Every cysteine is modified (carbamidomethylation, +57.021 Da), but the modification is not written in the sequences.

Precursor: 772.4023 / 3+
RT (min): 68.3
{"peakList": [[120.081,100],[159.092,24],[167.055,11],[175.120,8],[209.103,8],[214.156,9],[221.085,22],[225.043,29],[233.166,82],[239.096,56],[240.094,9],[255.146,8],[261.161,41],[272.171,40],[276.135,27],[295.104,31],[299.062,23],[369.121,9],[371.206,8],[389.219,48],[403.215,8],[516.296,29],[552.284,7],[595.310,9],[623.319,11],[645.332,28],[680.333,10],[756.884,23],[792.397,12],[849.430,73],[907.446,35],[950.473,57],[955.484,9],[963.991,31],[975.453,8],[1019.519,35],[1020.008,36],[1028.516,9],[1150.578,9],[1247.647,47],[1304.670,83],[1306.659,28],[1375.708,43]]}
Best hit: LFQLATEHAGPSLTGFELMPR (confidence 99%)
Mods: none
Mass error: +3.1 ppm
Explained intensity: 72%
Cleavages seen: 16 of 20
Protein match: Oxidoreductase, FAD-binding (BruAb1_0429, Q57EV9)
Position in protein: 238-258
Order not shown by the fragments: L1-F2, A5-E7, S12-L13
Peak assignments: y1 = 175.120 | y2 = 272.171 | y3 = 403.215 | y4 = 516.296 | y5 = 645.332 | y6 = 792.397 | y7 = 849.430 | y8 = 950.473 | y10 = 1150.578 | y11 = 1247.647 | y12 = 1304.670 | y13 = 1375.708 | y14 2+ = 756.884 | y17 2+ = 907.446 | y18 2+ = 963.991 | b2 = 261.161 | b3 = 389.219 | y2-NH3 = 255.146 | y18-NH3 2+ = 955.484 | y19-NH3 2+ = 1019.519 | b3-H2O = 371.206 | a2 = 233.166 | int HA = 209.103 | int FQ = 276.135 | F immonium = 120.081

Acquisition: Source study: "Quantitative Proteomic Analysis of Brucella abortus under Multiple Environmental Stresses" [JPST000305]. Source species: Brucella abortus. Protease used: trypsin. Mass spectrometer used: Q Exactive.